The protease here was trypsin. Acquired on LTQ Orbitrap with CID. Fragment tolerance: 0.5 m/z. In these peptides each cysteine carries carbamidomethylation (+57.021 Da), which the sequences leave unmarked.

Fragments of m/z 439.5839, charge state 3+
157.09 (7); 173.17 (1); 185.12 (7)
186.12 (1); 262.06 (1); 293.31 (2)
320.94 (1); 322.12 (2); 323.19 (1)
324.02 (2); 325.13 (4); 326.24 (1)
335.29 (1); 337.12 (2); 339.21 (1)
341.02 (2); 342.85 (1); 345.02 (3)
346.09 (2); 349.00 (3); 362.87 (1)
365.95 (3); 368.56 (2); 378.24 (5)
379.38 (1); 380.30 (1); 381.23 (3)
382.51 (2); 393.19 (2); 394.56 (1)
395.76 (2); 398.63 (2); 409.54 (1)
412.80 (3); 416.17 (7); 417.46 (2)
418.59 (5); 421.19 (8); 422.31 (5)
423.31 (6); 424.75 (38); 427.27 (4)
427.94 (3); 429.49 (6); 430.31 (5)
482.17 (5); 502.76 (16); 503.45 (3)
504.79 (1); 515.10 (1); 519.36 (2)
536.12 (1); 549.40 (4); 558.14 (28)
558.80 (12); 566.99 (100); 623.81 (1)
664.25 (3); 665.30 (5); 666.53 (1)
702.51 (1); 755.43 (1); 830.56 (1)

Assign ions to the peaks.
185.12: b2
502.76: y10^2+
558.14: b6 or y11-H2O^2+
566.99: y11^2+

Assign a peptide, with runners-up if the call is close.
ALQSSAIKAWGGK - probable

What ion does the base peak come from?
m/z 566.99 is labelled y11^2+, which refers to the last 11 residues (QSSAIKAWGGK), charge 2+.